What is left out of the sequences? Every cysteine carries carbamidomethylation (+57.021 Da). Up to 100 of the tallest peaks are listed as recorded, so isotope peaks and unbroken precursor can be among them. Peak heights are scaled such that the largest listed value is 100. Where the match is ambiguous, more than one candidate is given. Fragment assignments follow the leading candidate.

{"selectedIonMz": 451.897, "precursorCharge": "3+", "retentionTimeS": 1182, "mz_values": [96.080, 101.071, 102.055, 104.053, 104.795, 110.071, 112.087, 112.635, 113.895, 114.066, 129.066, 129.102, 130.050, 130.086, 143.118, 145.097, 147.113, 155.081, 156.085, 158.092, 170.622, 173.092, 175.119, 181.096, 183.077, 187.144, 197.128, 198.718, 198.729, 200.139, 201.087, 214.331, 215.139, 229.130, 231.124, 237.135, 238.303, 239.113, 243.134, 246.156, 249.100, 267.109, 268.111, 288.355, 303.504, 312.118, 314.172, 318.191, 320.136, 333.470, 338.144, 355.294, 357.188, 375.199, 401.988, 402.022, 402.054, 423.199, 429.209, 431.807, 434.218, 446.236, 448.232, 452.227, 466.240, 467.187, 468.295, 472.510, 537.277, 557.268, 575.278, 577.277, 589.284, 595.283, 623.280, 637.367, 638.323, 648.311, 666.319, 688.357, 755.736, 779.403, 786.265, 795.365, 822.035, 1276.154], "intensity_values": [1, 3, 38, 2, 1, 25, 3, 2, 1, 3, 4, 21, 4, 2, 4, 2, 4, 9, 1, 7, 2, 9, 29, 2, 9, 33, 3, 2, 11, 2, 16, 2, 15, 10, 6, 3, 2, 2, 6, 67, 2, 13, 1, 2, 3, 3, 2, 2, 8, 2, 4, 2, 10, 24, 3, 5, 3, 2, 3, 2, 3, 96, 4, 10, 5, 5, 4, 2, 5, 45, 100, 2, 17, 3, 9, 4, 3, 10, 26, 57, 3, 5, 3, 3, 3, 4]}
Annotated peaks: y1 at 175.119; y2 at 246.156; y3 at 375.199; y4 at 446.236; y5 at 575.278; y6 at 688.357; b2 at 200.139; b4 at 466.240; b5 at 537.277; b6 at 666.319; b7 at 779.403; y1-NH3 at 158.092; y2-NH3 at 229.130; y3-H2O at 357.188; y4-NH3 at 429.209; y5-H2O at 557.268; b4-H2O at 448.232; b6-H2O at 648.311; a6 at 638.323; int. EA-CO at 173.092; int. EA-H2O at 183.077; int. EA at 201.087; int. EL-CO at 215.139; int. HE-CO at 239.113; int. EL at 243.134; int. HE-H2O at 249.100; int. HE at 267.109; int. AEL at 314.172; int. HEA-H2O at 320.136; int. HEA at 338.144; int. HEAE at 467.187; imm E at 102.055; imm H at 110.071; imm R-NH3 at 112.087; int. HE M+1 at 268.111
Match: AKHEAELEAEAR
P(correct): 98%
Chemical formula: C56H92N18O21
Share of listed intensity explained: 75%
Bond coverage: 9 of 11
Residues the ladder does not order: A1-K2, H3-E4

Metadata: Sample from Schistosoma mansoni. Experimental condition: material: esophageal fragment; time: adult, 45 days after mouse infection. The sample was digested using trypsin.